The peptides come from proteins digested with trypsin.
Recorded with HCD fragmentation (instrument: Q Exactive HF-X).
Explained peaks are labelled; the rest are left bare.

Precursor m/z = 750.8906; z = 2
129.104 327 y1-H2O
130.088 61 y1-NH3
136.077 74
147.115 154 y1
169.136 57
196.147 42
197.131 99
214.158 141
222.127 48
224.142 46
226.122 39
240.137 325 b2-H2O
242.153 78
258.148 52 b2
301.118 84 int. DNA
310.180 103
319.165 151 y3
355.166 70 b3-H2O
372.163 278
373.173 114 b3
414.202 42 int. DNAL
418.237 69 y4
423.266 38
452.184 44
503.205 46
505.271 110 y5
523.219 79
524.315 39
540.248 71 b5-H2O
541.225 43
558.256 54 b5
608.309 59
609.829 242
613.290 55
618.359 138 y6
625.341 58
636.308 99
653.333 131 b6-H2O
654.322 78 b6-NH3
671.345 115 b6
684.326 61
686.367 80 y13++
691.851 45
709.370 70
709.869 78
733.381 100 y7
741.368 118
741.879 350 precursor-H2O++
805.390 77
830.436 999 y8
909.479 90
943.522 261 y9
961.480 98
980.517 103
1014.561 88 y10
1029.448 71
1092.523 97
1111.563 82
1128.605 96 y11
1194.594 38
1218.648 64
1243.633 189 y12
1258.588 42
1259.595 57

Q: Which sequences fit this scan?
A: EKDNALPDLSVGDK
Chance of being right: 0.99
Likely co-fragmented peptide: QLM(+15.99)MAEQQTLYK, charge 2, m/z 750.38; its peaks: b2 242.153, y2 310.180, y3 423.266, y4 524.315, y7 909.479, y8 980.517, y9 1111.563